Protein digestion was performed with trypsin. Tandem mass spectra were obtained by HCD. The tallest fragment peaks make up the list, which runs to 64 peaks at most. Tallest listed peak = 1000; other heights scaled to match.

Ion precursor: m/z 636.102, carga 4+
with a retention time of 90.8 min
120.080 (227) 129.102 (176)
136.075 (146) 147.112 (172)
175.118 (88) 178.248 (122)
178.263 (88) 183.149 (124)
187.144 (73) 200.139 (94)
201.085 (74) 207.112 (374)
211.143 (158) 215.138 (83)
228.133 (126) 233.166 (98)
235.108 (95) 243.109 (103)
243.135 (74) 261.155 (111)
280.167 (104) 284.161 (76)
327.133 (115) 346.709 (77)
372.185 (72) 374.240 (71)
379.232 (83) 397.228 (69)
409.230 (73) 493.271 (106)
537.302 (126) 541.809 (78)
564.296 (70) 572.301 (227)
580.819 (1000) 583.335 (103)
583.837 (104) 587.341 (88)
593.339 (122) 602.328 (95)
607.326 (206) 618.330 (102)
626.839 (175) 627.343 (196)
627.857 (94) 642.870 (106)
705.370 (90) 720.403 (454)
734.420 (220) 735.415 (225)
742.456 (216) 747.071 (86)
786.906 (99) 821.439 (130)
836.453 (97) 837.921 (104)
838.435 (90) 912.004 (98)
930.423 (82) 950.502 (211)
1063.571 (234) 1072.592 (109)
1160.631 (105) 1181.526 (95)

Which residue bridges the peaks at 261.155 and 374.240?
The spacing comes out at 113.085. That corresponds to leucine or isoleucine (L/I), residue mass 113.084.

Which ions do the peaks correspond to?
147.11: y1+
261.16: y2+
374.24: y3+
735.42: y6+
493.27: y8++
1072.59: y9+
593.34: y10++
642.87: y11++
228.13: b2+
607.33: b5+
720.40: b6+
409.23: b7++
129.10: y1-H2O+
200.14: a2+

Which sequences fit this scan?
NIIHELPPTNQVLSLHTM[Oxidation]LLNK (99%)

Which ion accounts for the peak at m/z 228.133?
The identity of the m/z 228.133 peak is b2+: the first 2 residues (NI), charge 1+.

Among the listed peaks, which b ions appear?
b2, b5, b6 and b7.

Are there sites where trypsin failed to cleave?
Missed sites: 0.